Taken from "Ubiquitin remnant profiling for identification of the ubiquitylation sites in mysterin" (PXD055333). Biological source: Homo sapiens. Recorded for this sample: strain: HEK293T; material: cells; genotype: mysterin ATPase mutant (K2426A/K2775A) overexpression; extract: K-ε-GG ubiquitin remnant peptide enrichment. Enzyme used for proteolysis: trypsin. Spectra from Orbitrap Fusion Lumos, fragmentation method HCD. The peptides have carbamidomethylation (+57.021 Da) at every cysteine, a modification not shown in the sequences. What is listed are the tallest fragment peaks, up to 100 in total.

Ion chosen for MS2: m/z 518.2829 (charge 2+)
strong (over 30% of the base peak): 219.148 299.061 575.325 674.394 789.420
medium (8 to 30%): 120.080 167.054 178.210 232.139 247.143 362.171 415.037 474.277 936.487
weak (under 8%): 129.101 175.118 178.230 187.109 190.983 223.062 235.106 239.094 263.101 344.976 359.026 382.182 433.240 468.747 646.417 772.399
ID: VFDVTK(gg)GR
Probability correct: 0.99
Precursor error: +0.3 ppm
Intensity explained: 72%
Backbone bonds with an ion: 7 of 7
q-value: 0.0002
Observed mass: 1034.551 Da
Order not shown by the fragments: none
Fragment matches: immonium F (120.080), y1 (175.118), a2 (219.148), y2 (232.139), internal FD-CO (235.106), b2 (247.143), internal FD (263.101), b3 (362.171), y7^2+ (468.747), y3 (474.277), y4 (575.325), y5 (674.394), y6-NH3 (772.399), y6 (789.420), y7 (936.487)